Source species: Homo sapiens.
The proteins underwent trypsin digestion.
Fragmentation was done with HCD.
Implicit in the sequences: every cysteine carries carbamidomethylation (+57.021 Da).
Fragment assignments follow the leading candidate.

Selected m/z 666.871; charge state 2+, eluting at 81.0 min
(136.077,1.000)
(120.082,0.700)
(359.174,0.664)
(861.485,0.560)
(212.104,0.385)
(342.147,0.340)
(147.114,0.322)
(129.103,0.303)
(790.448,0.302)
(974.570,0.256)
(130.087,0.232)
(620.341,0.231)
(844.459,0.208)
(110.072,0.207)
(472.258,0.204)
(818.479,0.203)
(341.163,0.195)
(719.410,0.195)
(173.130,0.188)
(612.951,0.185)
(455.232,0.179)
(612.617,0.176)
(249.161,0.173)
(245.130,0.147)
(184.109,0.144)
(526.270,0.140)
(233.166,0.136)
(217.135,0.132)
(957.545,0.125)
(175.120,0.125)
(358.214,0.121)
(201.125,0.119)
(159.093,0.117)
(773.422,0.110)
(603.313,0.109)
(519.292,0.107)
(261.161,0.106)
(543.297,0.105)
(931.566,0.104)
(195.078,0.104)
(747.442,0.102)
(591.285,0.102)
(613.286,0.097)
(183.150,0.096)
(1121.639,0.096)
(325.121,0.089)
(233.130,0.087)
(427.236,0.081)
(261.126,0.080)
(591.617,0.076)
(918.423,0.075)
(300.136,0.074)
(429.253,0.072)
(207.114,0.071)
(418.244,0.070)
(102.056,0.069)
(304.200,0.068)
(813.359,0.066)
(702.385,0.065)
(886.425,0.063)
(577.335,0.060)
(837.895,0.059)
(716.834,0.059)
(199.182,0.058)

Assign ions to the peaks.
120.082 (F immonium), 129.103 (y1-H2O), 130.087 (y1-NH3), 147.114 (y1), 173.130 (internal-VT-CO), 184.109 (a2), 195.078 (b2-NH3), 201.125 (internal-VT), 212.104 (b2), 217.135 (internal-PF-CO), 233.166 (internal-FL-CO), 245.130 (internal-PF), 261.161 (internal-FL), 341.163 (b3-H2O), 342.147 (b3-NH3), 358.214 (internal-PFL), 359.174 (b3), 418.244 (y3), 429.253 (internal-PFLA), 455.232 (b4-NH3), 472.258 (b4), 519.292 (y4), 526.270 (b5-NH3), 543.297 (b5), 603.313 (y5-NH3), 620.341 (y5), 702.385 (y6-NH3), 719.410 (y6), 773.422 (y7-NH3), 790.448 (y7), 844.459 (y8-NH3), 861.485 (y8), 957.545 (y9-NH3), 974.570 (y9), 1121.639 (y10)

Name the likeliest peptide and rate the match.
NPFLAAVTTN(+0.98)RK (near certain)

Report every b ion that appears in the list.
b2, b3, b4 and b5.

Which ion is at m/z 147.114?
The peak at m/z 147.114 is assigned to y1, which represents the last residue (K), charge 1+.

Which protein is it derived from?
NADPH--cytochrome P450 reductase (POR, P16435), residues 280 to 291.

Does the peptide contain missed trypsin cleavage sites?
No cut occurred after R11, so the count is 1.